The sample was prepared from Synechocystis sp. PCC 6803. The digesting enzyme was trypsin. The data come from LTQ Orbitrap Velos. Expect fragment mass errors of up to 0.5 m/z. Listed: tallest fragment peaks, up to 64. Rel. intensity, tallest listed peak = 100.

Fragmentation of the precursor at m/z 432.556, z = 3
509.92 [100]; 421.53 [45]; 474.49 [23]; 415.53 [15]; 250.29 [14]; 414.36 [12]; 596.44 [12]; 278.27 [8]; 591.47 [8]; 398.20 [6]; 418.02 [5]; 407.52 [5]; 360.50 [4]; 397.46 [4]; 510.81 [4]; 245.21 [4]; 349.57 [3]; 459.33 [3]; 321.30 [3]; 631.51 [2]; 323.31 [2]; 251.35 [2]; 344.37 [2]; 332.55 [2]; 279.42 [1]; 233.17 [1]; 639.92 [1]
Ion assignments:
250.29,a2
278.27,b2
321.30,a3
360.50,y5++
418.02,y6++
459.33,y3
474.49,y7++
509.92,y8++
591.47,y9++
Proposed sequence: NYALDFLFHR (99%)
Molecular formula: C62H86N16O15 | Monoisotopic mass: 1294.6459 Da | Intensity explained: 58% | Backbone bonds with an ion: 6 of 9 | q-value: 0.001 | Protein: Nitrate transport protein NrtD (nrtD, P73449) | Position in protein: 261-270 | Observed mass: 1294.646 Da